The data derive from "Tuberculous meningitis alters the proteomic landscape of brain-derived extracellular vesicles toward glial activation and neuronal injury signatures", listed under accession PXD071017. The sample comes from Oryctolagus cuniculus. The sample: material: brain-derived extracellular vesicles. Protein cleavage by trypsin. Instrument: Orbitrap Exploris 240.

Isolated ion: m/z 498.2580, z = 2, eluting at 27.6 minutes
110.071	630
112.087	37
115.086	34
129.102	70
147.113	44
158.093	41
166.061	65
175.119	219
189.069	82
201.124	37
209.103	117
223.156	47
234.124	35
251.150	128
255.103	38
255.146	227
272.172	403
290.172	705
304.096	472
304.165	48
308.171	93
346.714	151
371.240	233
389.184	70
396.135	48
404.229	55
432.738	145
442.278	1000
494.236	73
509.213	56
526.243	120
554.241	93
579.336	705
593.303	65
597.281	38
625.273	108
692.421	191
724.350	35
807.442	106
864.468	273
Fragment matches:
- 175.119: y(1)
- 272.172: y(2)
- 371.240: y(3)
- 442.278: y(4)
- 579.336: y(5)
- 290.172: y(5)^2
- 692.421: y(6)
- 346.714: y(6)^2
- 807.442: y(7)
- 404.229: y(7)^2
- 864.468: y(8)
- 432.738: y(8)^2
- 189.069: b(2)
- 304.096: b(3)
- 554.241: b(5)
- 625.273: b(6)
- 724.350: b(7)
- 158.093: y(1)-NH3
- 255.146: y(2)-NH3
- 526.243: a(5)
- 597.281: a(6)
- 209.103: int HA
- 223.156: int LH-CO
- 251.150: int LH
- 308.171: int HAV
- 110.071: Imm-H
- 112.087: Imm-R-NH3
Assignment: MGDLHAVPR, 0.99
PTMs: none
Precursor error: -0.4 ppm
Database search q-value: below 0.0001
Protein: Dihydropyrimidinase like 3 (DPYSL3, A0A5F9DCV7)
Position in protein: 602-610
Species: Oryctolagus cuniculus
Precursor neutral mass: 994.501 Da